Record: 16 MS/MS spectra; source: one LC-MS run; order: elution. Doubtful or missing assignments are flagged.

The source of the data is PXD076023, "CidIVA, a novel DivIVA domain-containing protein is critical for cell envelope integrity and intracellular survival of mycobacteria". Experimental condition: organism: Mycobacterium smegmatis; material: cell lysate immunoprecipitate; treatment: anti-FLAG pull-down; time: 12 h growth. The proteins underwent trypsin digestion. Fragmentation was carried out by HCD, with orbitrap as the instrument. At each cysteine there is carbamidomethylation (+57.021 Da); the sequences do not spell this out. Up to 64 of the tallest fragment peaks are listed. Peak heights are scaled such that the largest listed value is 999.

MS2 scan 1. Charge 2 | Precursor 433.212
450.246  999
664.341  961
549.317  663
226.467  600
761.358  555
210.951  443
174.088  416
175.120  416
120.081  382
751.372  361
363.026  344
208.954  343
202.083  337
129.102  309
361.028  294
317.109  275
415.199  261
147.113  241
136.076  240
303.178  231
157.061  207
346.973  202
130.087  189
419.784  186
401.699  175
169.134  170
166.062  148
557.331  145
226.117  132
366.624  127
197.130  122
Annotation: y1 +R 175.120, y2 +Q 303.178, y3 +F 450.246, y4 +V 549.317, y5 +D 664.341, y6 +S 751.372, b2 +NS 202.083, b3 +D 317.109, a2 174.088, immonium F 120.081
Match: NSDVFQR
Posterior probability: 99%

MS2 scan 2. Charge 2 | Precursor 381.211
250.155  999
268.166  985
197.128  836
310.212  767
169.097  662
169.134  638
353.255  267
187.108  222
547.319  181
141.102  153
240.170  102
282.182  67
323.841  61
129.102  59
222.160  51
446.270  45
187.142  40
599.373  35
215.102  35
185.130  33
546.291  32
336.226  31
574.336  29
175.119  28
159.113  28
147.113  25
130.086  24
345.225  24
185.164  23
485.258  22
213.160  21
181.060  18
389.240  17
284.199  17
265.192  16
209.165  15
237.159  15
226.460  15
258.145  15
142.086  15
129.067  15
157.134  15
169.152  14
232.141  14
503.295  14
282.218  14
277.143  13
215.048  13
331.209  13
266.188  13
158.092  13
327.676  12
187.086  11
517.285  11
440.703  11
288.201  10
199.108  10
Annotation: y1 +R 175.119, y2 +G 232.141, y3 +L 345.225, y4 +T 446.270, y5 +T 547.319, b2 +DV 215.102, y1-NH3 158.092, a2 187.108
Match: DVTTLGR
Posterior probability: 90%

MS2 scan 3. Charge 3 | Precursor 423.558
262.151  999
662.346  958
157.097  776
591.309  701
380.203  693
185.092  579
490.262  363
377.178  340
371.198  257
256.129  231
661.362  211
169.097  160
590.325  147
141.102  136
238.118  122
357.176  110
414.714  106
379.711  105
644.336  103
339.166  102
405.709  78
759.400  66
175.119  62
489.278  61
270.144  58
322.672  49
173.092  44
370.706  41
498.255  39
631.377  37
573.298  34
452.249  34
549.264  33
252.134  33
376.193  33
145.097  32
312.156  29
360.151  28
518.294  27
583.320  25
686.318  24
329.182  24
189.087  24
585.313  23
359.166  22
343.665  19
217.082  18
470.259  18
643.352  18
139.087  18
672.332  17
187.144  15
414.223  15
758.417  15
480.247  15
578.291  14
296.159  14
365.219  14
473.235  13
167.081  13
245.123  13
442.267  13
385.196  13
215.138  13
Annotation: y1 +R 175.119, y5 549.264, y6 +H 686.318, y6++ 343.665, y10++ 578.291, b3 +LNE 357.176, b4 +L 470.259, b3-H2O 339.166, b4-H2O 452.249, a3 329.182, a4 442.267
Match: LNELLHSDATR
Posterior probability: 80%

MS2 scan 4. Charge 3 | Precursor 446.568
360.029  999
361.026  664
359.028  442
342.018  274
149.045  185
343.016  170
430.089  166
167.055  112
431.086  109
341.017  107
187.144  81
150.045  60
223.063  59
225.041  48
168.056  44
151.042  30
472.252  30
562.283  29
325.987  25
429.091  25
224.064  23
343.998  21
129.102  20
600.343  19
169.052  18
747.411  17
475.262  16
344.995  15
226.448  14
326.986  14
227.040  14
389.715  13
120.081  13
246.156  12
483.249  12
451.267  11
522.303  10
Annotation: y2 +AR 246.156, y4 +PE 472.252, y5 +K 600.343, y6 +F 747.411, y8++ +SM 483.249, y10++ +GT 562.283, a2 187.144, immonium F 120.081
Match: TIGTSMFKPEAR
Posterior probability: 90%

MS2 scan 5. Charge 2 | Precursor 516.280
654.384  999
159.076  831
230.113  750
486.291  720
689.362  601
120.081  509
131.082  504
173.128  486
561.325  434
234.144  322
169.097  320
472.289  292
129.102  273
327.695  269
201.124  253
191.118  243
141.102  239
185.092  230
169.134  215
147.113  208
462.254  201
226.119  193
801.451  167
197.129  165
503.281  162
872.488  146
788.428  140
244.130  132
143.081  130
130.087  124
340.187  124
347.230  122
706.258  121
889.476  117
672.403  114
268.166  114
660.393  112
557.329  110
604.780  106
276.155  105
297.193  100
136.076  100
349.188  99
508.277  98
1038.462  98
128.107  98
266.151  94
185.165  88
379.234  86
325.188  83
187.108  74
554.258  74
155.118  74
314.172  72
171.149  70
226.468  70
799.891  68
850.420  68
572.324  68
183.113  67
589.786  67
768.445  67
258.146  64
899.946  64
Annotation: y1 +K 147.113, y5 503.281, y6 +W 689.362, y7 +V 788.428, y8 +T 889.476, b2 +AA 143.081, b3 +T 244.130, y1-H2O 129.102, y1-NH3 130.087, b3-H2O 226.119, b4-H2O 325.188
Match: AATVWGDALK
Posterior probability: 90%

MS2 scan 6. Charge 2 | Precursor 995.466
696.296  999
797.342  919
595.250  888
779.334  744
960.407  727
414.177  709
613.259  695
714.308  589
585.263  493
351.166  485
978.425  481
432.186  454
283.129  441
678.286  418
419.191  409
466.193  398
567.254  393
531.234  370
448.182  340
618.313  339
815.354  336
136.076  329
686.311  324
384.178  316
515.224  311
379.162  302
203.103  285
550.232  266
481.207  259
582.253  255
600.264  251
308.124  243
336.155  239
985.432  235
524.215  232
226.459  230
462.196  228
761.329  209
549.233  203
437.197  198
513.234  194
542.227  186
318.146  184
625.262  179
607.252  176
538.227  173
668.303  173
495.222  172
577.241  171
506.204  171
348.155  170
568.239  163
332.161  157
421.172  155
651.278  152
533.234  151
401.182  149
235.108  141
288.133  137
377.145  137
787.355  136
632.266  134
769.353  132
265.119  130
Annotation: y6 618.313, y9 +HDD 985.432
Match: SAADFTVEALHDDPTSSAR
Posterior probability: 60%

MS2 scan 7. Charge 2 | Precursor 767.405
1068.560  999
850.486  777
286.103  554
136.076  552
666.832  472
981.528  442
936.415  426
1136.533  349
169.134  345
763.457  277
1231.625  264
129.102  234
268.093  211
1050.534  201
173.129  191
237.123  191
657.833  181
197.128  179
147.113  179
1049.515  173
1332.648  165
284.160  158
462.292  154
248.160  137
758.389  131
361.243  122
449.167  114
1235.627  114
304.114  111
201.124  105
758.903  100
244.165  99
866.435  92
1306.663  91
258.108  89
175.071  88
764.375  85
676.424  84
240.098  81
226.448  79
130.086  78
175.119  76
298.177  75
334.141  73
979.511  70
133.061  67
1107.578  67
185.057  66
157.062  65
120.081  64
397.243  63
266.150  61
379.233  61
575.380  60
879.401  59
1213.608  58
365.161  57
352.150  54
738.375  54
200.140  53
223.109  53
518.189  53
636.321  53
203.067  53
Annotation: y1 +R 175.119, y6 738.375, y7 +Q 866.435, y8 +L 979.511, y9 +Q 1107.578, y10 +Q 1235.627, y11 +A 1306.663, a2 200.140, p-H2O++ 758.389, p-NH3++ 758.903, immonium Y 136.076
Match: QVAQQLQYAIESR
Posterior probability: 90%
Looks chimeric with: DSTYSMSSTLTLTK, charge 2, m/z 767.87; its peaks: y1 147.113, b2 203.067, y2 248.160, b3 304.114, y3 361.243, y4 462.292, y6 676.424, y7 763.457, y8 850.486, y9 981.528, y10 1068.560, y11 1231.625

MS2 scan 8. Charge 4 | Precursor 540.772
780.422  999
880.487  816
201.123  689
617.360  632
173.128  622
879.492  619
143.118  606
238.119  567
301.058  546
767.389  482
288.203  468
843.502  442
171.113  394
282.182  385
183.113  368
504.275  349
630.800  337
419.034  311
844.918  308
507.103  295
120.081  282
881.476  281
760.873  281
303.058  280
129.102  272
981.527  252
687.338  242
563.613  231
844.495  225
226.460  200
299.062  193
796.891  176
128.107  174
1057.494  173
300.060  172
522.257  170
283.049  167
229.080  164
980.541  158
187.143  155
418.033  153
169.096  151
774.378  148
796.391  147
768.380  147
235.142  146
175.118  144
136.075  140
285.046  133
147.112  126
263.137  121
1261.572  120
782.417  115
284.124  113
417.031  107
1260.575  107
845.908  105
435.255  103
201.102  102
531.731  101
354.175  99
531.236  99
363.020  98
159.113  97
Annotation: y1 +R 175.118, y6 774.378, y11 1260.575, y11++ 630.800, y12++ +I 687.338, y13++ +F 760.873, y14++ +A 796.391, y15++ +P 844.918, y15+++ 563.613, b2 +AV 171.113, b15++ 767.389, a2 143.118, internal-DPA 284.124, immonium F 120.081, y14++ M+1 796.891, y11 M+1 1261.572
Match: AVVSDPAFIGDGEKFDVHTR
Posterior probability: 90%

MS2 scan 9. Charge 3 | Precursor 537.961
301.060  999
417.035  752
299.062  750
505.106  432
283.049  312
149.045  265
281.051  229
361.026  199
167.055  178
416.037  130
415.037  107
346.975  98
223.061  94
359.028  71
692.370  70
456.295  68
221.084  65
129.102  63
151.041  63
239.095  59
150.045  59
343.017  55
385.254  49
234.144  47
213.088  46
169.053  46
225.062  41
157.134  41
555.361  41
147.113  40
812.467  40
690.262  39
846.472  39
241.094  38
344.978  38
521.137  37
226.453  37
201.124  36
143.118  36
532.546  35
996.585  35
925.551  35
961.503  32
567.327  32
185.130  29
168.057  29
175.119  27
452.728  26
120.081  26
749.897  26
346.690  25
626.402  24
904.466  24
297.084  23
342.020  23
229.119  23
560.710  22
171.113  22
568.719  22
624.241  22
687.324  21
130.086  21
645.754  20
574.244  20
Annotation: y1 +R 175.119, y3 +PI 385.254, y4 +A 456.295, y5 +V 555.361, y6 +A 626.402, y8 +GE 812.467, y9 +L 925.551, y10 +A 996.585, y11++ +H 567.327, y14++ +AMY 749.897, b2 +IA 185.130, b6 687.324, a2 157.134
Match: IAMYHALGEAVAPIR
Posterior probability: 90%

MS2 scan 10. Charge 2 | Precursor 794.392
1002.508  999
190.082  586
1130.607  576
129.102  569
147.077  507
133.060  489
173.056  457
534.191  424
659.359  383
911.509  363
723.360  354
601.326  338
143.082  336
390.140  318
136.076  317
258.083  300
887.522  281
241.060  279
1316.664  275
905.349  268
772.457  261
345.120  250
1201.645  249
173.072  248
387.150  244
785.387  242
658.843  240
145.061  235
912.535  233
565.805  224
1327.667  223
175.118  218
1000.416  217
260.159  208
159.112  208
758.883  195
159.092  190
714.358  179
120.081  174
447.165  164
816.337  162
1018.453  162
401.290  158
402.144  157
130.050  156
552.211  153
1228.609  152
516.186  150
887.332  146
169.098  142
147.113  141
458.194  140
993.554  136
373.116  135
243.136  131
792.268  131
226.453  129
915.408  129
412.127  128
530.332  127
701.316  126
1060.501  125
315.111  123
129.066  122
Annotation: y1 +R 175.118, y3 +LL 401.290, y4 +E 530.332, y6 +IE 772.457, y8 +DD 1002.508, y9 +K 1130.607, y9++ 565.805, y10 +A 1201.645, y10++ 601.326, y11 +D 1316.664, y11++ 658.843, y12++ +E 723.360, y13++ +A 758.883, b2 +AA 143.082, b4 +ED 387.150, b5 +A 458.194, b7 +KD 701.316, b8 +D 816.337, y12-H2O++ 714.358, p-H2O++ 785.387
Match: AAEDAKDDIEELLR
Posterior probability: 90%

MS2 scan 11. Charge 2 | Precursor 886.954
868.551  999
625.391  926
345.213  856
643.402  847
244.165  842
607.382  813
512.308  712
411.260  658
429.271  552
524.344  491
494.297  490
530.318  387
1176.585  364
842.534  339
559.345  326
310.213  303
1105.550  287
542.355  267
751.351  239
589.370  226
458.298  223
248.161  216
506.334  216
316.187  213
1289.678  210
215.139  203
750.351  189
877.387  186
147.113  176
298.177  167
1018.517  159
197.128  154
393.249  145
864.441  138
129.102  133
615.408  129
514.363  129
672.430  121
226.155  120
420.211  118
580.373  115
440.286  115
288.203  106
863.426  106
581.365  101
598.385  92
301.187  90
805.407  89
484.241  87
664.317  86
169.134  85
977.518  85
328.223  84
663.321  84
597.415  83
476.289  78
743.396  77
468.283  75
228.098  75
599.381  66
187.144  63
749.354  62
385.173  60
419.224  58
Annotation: y2 +LR 288.203, y7 805.407, y10 +GGV 1018.517, y11 +S 1105.550, y12 +A 1176.585, y13 +I 1289.678, y15++ +PV 743.396, b4 385.173, b5 +V 484.241
Match: TDAPVIASGGVSSLDDLR
Posterior probability: 90%

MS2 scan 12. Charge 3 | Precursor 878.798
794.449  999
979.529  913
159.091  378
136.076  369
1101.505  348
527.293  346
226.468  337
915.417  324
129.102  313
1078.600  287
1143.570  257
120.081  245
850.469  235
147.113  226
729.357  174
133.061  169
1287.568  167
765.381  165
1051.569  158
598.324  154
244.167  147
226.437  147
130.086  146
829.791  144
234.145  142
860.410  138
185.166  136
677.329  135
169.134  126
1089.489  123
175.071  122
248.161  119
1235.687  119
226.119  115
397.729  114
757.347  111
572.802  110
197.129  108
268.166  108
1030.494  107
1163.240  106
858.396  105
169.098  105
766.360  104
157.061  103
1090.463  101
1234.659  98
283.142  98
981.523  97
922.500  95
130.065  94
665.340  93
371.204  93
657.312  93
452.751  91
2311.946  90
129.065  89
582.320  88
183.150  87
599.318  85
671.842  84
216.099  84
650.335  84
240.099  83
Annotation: y5 527.293, y6 +A 598.324, y8 +PV 794.449, y8++ 397.729, y9 +Q 922.500, y10 +G 979.529, y11 +V 1078.600, b6 677.329, b10 1030.494, b11 +I 1143.570, b12++ +W 665.340, b14++ +AG 729.357, y9-H2O++ 452.751, b7-NH3 757.347, internal-PAG 226.119, internal-PVA 268.166, internal-GQP 283.142, internal-IWA 371.204, immonium F 120.081, immonium W 159.091
Match: FTDANKPAGQIWAGVVGQPVAPGTPR
Posterior probability: 90%

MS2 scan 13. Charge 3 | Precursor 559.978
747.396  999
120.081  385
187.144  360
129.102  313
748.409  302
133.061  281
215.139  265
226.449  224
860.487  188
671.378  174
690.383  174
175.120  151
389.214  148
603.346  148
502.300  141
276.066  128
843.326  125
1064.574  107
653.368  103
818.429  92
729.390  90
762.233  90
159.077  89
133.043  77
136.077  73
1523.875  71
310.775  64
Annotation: y1 +R 175.120, y3 +VD 389.214, y4 +L 502.300, y5 +T 603.346, y6 +S 690.383, y7 +G 747.396, y8 +I 860.487, y10 +GF 1064.574, b2 +TL 215.139, b8 671.378, b9 +F 818.429, y7-H2O 729.390, b8-H2O 653.368, a2 187.144, internal-TG 159.077, immonium F 120.081
Match: TLVTGAAGFIGSTLVDR
Posterior probability: 99%

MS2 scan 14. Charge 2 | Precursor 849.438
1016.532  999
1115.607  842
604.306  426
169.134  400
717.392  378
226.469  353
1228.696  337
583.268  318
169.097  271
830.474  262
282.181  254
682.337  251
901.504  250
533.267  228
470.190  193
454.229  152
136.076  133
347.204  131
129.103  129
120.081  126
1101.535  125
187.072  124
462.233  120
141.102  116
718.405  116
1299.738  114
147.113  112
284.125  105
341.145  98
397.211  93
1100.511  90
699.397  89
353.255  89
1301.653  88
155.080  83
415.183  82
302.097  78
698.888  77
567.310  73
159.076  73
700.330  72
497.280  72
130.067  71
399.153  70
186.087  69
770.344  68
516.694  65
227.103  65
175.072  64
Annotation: y3 +TAR 347.204, y4 +D 462.233, y5 +A 533.267, y6 +A 604.306, y7 +L 717.392, y8 +L 830.474, y9 +A 901.504, y10 +D 1016.532, y11 +V 1115.607, y12 +L 1228.696, y13 +A 1299.738, y14++ +P 698.888, b2 +GE 187.072, b3 +D 302.097, b4 +P 399.153, b5 +A 470.190, b6 +L 583.268, b7 +V 682.337, a2 159.076, internal-PA-CO 141.102, internal-PA 169.097, internal-PAL 282.181, internal-DPA 284.125, internal-DPAL 397.211, internal-PALVDA 567.310
Match: GEDPALVDALLAADTAR
Posterior probability: 99%

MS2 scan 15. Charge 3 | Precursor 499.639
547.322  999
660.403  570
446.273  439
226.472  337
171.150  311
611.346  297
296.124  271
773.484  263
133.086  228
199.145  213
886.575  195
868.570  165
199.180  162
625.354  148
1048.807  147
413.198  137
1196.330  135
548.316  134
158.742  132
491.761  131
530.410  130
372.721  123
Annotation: y4 446.273, y5 +T 547.322, y6 +L 660.403, y7 +L 773.484, y8 +L 886.575, b2 +VV 199.145, b6 611.346, y8-H2O 868.570, a2 171.150
Match: VVDPTVLLLTGLTR
Posterior probability: 90%

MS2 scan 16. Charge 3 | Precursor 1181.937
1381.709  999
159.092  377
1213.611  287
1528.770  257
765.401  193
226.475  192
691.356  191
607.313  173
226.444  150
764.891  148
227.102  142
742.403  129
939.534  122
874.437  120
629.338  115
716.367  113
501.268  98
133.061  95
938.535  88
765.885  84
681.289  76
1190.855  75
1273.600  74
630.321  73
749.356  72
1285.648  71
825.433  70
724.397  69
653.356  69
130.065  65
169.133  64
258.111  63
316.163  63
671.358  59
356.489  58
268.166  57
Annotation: y7 629.338, y8 +S 716.367, y10 +SA 874.437, y13 +PEL 1213.611, y13++ 607.313, y15 +PA 1381.709, y15++ 691.356, y16 +F 1528.770, y16++ 764.891, b6 501.268, b9 +GLA 742.403, y26-H2O++ 1285.648, b8-H2O 653.356, b9-H2O 724.397, b10-H2O 825.433, b11-H2O 938.535, internal-PE 227.102, internal-FPA 316.163, immonium W 159.092
Match: TAASGIGLATITADGTVLDTWFPAPELSASGPAGTAR
Posterior probability: 60%